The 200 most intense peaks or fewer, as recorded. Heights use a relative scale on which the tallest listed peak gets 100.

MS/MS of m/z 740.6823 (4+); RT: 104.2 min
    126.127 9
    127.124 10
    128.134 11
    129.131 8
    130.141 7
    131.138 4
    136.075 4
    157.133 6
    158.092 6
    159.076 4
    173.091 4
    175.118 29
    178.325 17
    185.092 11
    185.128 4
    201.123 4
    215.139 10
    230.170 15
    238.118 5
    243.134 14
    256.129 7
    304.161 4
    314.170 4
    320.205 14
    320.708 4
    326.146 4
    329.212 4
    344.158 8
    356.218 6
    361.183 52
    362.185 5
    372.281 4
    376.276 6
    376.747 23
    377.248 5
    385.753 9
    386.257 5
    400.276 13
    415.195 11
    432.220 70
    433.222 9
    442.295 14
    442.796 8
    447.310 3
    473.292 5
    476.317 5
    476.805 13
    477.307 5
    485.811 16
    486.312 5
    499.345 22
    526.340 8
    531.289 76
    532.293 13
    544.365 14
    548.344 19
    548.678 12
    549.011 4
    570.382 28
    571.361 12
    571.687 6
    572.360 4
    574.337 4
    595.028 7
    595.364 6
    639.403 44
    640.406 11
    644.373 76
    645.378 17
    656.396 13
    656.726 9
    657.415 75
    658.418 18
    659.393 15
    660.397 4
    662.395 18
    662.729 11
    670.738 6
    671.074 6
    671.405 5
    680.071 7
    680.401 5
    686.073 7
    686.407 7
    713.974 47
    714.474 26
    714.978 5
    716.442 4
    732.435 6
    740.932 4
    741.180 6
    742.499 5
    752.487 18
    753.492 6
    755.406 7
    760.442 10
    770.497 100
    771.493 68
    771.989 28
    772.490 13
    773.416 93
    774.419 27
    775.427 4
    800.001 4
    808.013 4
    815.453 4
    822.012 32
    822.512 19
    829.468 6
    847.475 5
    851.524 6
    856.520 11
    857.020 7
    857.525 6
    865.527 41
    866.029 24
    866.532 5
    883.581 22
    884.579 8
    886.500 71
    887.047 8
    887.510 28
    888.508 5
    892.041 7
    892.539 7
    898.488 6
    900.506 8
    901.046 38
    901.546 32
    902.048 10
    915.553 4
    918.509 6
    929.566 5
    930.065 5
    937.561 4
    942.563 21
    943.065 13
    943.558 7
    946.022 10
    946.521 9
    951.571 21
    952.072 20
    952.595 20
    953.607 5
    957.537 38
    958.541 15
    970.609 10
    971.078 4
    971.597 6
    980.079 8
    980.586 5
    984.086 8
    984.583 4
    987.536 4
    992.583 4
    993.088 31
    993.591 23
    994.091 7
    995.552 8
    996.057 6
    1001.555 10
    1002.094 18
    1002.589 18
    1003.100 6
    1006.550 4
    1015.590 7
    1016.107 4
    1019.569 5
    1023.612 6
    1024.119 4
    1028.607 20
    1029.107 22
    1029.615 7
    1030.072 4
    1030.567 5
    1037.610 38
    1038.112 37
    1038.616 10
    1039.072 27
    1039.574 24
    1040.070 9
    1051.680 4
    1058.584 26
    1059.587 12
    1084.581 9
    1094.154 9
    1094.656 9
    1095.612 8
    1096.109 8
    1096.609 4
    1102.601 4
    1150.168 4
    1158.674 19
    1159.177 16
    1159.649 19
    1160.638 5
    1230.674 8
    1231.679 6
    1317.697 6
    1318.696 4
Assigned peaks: 175.118 y1 +R, 304.161 y2 +E, 361.183 y3 +G, 432.220 y4 +A, 531.289 y5 +V, 644.373 y6 +L, 773.416 y7 +E, 886.500 y8 +L, 957.537 y9 +A, 1058.584 y10 +T, 1230.674 y12 +AT, 1317.697 y13 +S, 946.022 y16^2 +K[TMT6plex]DT, 995.552 y17^2 +V, 1039.072 y18^2 +S, 1095.612 y19^2 +I, 400.276 b2 +[TMT6plex]-GL, 499.345 b3 +V, 570.382 b4 +A, 657.415 b5 +S, 770.497 b6 +L, 883.581 b7 +I, 970.609 b8 +S, 713.974 b10^2 +VK[TMT6plex], 822.012 b12^2 +DT, 865.527 b13^2 +S, 901.046 b14^2 +A, 951.571 b15^2 +T, 1002.094 b16^2 +T, 1037.610 b17^2 +A, 1094.154 b18^2 +L, 1158.674 b19^2 +E, 158.092 y1-17, 344.158 y3-17, 415.195 y4-17, 755.406 y7-18, 1030.072 y18-18^2, 639.403 b5-18, 752.487 b6-18, 952.595 b8-18, 1051.680 b9-18, 856.520 b13-18^2, 892.041 b14-18^2, 942.563 b15-18^2, 993.088 b16-18^2, 1028.607 b17-18^2, 1150.168 b19-17^2, 372.281 a2, 742.499 a6, 157.133 int. AL-28, 159.076 int. AS, 173.091 int. AT, 185.128 int. AL, 201.123 int. SL, 215.139 int. LE-28, 243.134 int. LE, 314.170 int. ALE, 356.218 int. LEL, 473.292 int. K[TMT6plex]D, 544.365 int. SVK[TMT6plex], 572.360 int. VK[TMT6plex]D, 574.337 int. K[TMT6plex]DT, 659.393 int. SVK[TMT6plex]D, 230.170 tag ion, 126.127 reporter, 127.124 reporter, 128.134 reporter, 129.131 reporter, 130.141 reporter, 131.138 reporter, 362.185 y3 M+1, 433.222 y4 M+1, 532.293 y5 M+1, 640.406 b5-18 M+1, 645.378 y6 M+1, 658.418 b5 M+1, 660.397 int. SVK[TMT6plex]D M+1, 714.474 b10^2 M+1, 714.978 b10^2 M+2, 753.492 b6-18 M+1, 774.419 y7 M+1, 775.427 y7 M+2, 822.512 b12^2 M+1, 857.020 b13-18^2 M+1, 857.525 b13-18^2 M+2, 866.029 b13^2 M+1, 866.532 b13^2 M+2, 884.579 b7 M+1, 887.510 y8 M+1, 888.508 y8 M+2, 892.539 b14-18^2 M+1, 901.546 b14^2 M+1, 902.048 b14^2 M+2, 943.065 b15-18^2 M+1, 946.521 y16^2 M+1, 952.072 b15^2 M+1, 953.607 b8-18 M+1, 958.541 y9 M+1, 993.591 b16-18^2 M+1, 994.091 b16-18^2 M+2, 996.057 y17^2 M+1, 1002.589 b16^2 M+1, 1029.107 b17-18^2 M+1, 1029.615 b17-18^2 M+2, 1030.567 y18-18^2 M+1, 1038.112 b17^2 M+1, 1038.616 b17^2 M+2, 1039.574 y18^2 M+1, 1040.070 y18^2 M+2, 1059.587 y10 M+1, 1094.656 b18^2 M+1, 1096.109 y19^2 M+1, 1096.609 y19^2 M+2, 1159.177 b19^2 M+1, 1231.679 y12 M+1, 1318.696 y13 M+1
Leading candidate: [TMT6plex]-GLVASLISVK[TMT6plex]DTSATTALELVAGER
ID confidence: very high, 99%
Molecular formula: C124[13C]8H229N31[15N]2O42 | Precursor mass error: -0.2 ppm | Bond coverage: 22 of 24 | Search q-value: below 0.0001 | Protein match: Structural maintenance of chromosomes protein 2 (SMC2, O95347) | Protein positions: 524-548

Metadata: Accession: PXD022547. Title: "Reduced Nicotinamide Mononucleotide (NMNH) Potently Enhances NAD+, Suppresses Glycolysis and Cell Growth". Organism of origin: Homo sapiens. Conditions of this sample: material: cultured cells. The digest was prepared with trypsin. How were the spectra acquired? On Orbitrap Fusion Lumos, using HCD.